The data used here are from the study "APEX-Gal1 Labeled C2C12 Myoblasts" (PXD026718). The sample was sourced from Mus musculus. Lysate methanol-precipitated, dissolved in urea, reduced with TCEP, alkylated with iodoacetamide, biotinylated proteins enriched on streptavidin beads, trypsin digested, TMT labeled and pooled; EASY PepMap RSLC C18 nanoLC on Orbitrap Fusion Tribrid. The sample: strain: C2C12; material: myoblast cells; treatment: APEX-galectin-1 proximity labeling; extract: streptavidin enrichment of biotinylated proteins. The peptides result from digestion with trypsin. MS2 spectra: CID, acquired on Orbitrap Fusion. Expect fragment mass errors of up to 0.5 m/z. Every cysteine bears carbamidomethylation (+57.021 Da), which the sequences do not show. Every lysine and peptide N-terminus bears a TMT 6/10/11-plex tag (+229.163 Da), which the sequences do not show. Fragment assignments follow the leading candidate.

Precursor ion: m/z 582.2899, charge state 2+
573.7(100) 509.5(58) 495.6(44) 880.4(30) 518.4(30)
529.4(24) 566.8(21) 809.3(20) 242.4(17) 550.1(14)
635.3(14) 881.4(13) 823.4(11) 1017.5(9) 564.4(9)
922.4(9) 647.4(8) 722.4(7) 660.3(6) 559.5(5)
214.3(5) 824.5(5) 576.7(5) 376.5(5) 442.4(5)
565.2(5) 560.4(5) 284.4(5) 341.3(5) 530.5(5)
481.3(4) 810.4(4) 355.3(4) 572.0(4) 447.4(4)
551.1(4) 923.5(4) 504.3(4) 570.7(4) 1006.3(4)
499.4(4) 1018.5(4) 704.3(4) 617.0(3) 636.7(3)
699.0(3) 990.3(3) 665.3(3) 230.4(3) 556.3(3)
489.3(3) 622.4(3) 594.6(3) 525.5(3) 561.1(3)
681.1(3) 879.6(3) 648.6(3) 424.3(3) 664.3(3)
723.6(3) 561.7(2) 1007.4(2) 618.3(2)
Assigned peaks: 635.3 -> y5, 529.4 -> b3, 660.3 -> b4, 823.4 -> b5, 880.4 -> b6, 1017.5 -> b7, 509.5 -> b7^2+, 573.7 -> p-H2O^2+, 530.5 -> b3 isotope, 824.5 -> b5 isotope, 881.4 -> b6 isotope, 1018.5 -> b7 isotope
Top candidate: LADMYGHQ - 90%
Modified residues: only the fixed ones
Formula: C48[13C]4H79N12[15N]O15S
Calculated mass: 1162.5644 Da
Precursor mass error: +0.7 ppm
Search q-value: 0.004
Source protein: Cadherin-15 (Cdh15, P33146)
Position in protein: 777-784
Taxon: Mus musculus
Residues the ladder does not order: L1-D3